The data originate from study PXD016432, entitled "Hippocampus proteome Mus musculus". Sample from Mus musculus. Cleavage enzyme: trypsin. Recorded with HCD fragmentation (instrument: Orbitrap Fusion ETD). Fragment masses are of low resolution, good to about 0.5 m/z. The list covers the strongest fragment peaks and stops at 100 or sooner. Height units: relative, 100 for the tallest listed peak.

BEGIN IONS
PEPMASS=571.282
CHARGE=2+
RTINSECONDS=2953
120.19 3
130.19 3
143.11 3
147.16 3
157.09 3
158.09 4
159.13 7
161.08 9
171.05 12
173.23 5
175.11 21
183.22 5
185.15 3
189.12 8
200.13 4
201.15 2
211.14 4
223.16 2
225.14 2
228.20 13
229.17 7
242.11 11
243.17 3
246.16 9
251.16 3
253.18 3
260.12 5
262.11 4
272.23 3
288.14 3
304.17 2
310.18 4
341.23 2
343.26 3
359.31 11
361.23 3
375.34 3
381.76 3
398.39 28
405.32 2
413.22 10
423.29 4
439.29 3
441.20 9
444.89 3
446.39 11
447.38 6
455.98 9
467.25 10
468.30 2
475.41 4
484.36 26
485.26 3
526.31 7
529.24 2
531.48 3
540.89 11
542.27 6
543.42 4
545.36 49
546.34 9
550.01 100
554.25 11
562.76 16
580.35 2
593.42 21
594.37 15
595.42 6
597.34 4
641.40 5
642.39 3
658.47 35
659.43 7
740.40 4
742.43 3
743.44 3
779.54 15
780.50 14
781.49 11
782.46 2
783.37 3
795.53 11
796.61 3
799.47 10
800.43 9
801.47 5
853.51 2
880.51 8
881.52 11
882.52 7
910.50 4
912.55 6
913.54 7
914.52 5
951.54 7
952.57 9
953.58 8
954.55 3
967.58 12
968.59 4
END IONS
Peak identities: {"a1": 147.16, "Imm-W": 159.13, "b1 or y1": 175.11, "y2-H2O": 228.20, "y2": 246.16, "y3": 359.31, "y6²⁺": 398.39, "y7²⁺": 455.98, "y4": 545.36, "y4 iso1": 546.34, "b5": 597.34, "y5-NH3": 641.40, "y5": 658.47, "y5 iso1": 659.43, "b6": 783.37, "y6": 795.53, "y6 iso1": 796.61, "y7": 910.50, "y8": 967.58, "y8 iso1": 968.59}
Putative peptide: [Carbamyl]-MGDHLWIAR - highly likely, 85%
Bond coverage: 7 of 8
Protein: Glutamine synthetase (Glul, P15105)
Residues: 214-222
Observed mass: 1140.549 Da
Order taken from the database: A8-R9